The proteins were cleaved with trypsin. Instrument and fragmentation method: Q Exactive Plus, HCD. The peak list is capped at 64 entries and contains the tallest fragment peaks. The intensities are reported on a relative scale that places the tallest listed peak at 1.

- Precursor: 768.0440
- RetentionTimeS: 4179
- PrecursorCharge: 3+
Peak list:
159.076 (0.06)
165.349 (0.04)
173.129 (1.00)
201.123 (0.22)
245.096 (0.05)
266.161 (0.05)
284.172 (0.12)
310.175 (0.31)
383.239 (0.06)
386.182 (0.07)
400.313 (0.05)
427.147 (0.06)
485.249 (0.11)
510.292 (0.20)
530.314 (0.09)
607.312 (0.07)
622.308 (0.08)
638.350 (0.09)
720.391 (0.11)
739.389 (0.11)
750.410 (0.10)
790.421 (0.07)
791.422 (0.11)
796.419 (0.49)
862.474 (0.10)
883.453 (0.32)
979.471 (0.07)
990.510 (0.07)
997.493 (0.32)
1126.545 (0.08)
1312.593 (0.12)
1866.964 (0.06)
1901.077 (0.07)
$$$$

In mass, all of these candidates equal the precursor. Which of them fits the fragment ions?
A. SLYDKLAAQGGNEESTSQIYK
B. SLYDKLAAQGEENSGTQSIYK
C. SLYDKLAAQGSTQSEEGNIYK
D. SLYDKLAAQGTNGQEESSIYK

Option B, SLYDKLAAQGEENSGTQSIYK. Matched b and y ions: 10 for A, 15 for B, 8 for C and 9 for D.

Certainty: 0.99
Fragment assignments:
159.076  int GT
173.129  a2+
201.123  b2+
310.175  y2+
510.292  y4+
607.312  b5+
638.350  y5+
720.391  b6+
739.389  y6+
791.422  b7+
796.419  y7+
862.474  b8+
883.453  y8+
979.471  y9-H2O+
990.510  b9+
997.493  y9+
1126.545  y10+
1312.593  y12+